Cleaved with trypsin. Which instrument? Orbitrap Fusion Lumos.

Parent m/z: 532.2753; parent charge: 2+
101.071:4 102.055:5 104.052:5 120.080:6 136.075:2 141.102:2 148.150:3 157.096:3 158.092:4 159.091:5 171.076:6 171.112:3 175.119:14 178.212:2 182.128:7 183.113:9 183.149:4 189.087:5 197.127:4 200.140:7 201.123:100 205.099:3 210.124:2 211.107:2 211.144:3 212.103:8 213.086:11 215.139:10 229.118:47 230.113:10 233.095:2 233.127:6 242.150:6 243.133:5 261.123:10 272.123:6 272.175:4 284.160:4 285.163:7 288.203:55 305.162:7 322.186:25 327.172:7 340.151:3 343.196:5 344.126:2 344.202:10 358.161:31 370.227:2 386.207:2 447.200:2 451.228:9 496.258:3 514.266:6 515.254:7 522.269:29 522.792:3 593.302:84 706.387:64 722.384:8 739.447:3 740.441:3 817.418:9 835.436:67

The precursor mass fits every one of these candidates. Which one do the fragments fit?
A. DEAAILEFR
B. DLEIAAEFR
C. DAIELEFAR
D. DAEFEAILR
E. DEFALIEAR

Which one? B, DLEIAAEFR. Compare the matched b and y ions: 3 for A, 9 for B, 2 for C, 2 for D and 1 for E.

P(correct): 99%
Explained peaks:
175.12,y1
322.19,y2
451.23,y3
522.27,y4
593.30,y5
706.39,y6
835.44,y7
229.12,b2
358.16,b3
158.09,y1-NH3
305.16,y2-NH3
817.42,y7-H2O
211.11,b2-H2O
340.15,b3-H2O
201.12,a2
215.14,internal LE-CO
243.13,internal LE
272.12,internal AAE
102.06,imm(E)
120.08,imm(F)